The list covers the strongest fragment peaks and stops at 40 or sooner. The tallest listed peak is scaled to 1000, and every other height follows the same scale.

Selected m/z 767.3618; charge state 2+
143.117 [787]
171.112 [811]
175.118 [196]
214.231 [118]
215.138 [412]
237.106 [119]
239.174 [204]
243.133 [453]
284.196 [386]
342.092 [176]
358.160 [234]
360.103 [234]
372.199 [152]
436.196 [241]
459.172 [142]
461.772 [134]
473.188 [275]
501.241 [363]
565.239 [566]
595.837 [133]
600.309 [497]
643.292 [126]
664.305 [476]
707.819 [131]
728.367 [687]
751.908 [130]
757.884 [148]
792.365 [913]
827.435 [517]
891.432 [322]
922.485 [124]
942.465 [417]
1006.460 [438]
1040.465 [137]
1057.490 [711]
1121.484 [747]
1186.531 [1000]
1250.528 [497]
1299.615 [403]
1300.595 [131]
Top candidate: AVIEDDVQVENM[Oxidation]R [firm]
Modified residues: oxidation on M12
Formula: C62H104N18O25S
Matched intensity: 90%
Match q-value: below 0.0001
Taxon: Flavobacterium johnsoniae
Order not fixed by the main ion series: A1-V2, N11-M12
Explained peaks: 143.117 (a(2)); 171.112 (b(2)); 175.118 (y(1)); 215.138 (internal-IE-28); 243.133 (internal-IE); 284.196 (b(3)); 342.092 (internal-EDD-18); 358.160 (internal-IED); 360.103 (internal-EDD); 372.199 (y(3)-64); 436.196 (y(3)); 459.172 (internal-EDDV); 473.188 (internal-IEDD); 501.241 (y(4)-64); 565.239 (y(4)); 600.309 (y(5)-64); 643.292 (b(6)); 664.305 (y(5)); 728.367 (y(6)-64); 792.365 (y(6)); 827.435 (y(7)-64); 891.432 (y(7)); 942.465 (y(8)-64); 1006.460 (y(8)); 1057.490 (y(9)-64); 1121.484 (y(9)); 1186.531 (y(10)-64); 1250.528 (y(10)); 1299.615 (y(11)-64)

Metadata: Species of origin: Flavobacterium johnsoniae UW101. Sample conditions: strain: UW101; extract: SDS-PAGE gel bands, trypsin digest. Digestion was done with trypsin. The mass spectrometer used for acquisition was Orbitrap Fusion Lumos.